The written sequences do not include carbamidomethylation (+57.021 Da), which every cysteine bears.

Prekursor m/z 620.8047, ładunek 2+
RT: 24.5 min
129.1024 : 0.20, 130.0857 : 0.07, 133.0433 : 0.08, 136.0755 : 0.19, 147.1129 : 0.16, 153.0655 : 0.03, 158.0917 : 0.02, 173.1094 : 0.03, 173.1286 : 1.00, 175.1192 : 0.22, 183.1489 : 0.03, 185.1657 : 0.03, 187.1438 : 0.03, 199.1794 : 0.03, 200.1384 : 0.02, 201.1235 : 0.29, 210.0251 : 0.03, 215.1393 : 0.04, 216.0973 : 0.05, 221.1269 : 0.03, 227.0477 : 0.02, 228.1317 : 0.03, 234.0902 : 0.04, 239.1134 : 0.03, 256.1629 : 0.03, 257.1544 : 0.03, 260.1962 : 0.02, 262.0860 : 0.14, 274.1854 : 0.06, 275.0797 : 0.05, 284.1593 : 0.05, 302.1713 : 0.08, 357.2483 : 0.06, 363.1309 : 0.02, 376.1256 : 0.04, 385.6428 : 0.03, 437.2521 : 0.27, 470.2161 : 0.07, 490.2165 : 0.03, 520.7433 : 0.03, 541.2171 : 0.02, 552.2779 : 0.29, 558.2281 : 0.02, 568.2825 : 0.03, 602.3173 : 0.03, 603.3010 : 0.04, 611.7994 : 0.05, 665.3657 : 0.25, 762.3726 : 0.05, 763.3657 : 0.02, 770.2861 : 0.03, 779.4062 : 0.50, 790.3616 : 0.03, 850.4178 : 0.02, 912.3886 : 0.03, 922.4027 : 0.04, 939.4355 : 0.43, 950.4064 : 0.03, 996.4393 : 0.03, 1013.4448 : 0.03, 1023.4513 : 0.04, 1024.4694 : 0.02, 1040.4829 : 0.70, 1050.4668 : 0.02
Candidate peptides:
#1 SLTCNIDYVR - firm, 99%
Calculated mass: 1239.5918 Da
Intensity explained: 77%
Bonds covered: 8 of 9
Order taken from the database: S1-L2
Matched peaks: 175.1192 [y1], 274.1854 [y2], 437.2521 [y3], 552.2779 [y4], 665.3657 [y5], 779.4062 [y6], 939.4355 [y7], 1040.4829 [y8], 520.7433 [y8^2], 201.1235 [b2], 302.1713 [b3], 158.0917 [y1-NH3], 762.3726 [y6-NH3], 922.4027 [y7-NH3], 1023.4513 [y8-NH3], 568.2825 [y9-H2O^2], 284.1593 [b3-H2O], 173.1286 [a2], 611.7994 [prec-H2O^2], 187.1438 [internal LT-CO], 215.1393 [internal LT], 234.0902 [internal TC-CO], 262.0860 [internal TC], 275.0797 [internal CN], 376.1256 [internal TCN], 133.0433 [Imm-C(cam)], 136.0755 [Imm-Y]

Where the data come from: Sample details: organism: Plasmodium falciparum; strain: NF54; extract: streptavidin pull-down of biotinylated proteins; method: nanoLC-MS/MS Orbitrap Exploris 480 DDA positive mode. The sample was digested using trypsin. The method of fragmentation was HCD.